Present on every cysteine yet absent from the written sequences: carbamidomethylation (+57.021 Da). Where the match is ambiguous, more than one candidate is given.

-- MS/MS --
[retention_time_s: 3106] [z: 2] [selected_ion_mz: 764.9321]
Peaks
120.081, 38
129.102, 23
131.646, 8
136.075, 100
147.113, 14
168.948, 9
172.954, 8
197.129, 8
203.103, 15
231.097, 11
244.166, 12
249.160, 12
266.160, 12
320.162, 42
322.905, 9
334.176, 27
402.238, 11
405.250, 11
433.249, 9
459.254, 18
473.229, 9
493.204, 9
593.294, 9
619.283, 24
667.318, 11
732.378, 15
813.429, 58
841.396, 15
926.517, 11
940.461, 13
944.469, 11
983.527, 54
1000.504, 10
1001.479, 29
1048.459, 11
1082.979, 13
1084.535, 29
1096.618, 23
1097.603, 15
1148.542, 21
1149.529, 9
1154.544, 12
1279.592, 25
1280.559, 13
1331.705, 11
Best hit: VGYLLGIPVGEFHK - fairly confident, 90%
Modifications: none; Mass error: +3.1 ppm; Explained intensity: 51%; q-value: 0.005; Precursor neutral mass: 1527.850 Da; Residues the ladder does not order: V1-Y3, P8-H13
Ion assignments: imm(F) 120.081, a2 129.102, imm(Y) 136.075, y1 147.113, PV internal 197.129, y2-H2O 266.160, b3 320.162, GYL internal 334.176, a4 405.250, b4 433.249, PVGEFH internal 667.318, y7 813.429, y8 926.517, y9 983.527, y10 1096.618

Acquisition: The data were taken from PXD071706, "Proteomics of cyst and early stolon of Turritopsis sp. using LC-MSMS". Sample conditions: organism: Turritopsis sp; material: early stolon; treatment: mechanical injury. Digestion: trypsin. Note that the data were acquired on LTQ Orbitrap with HCD fragmentation.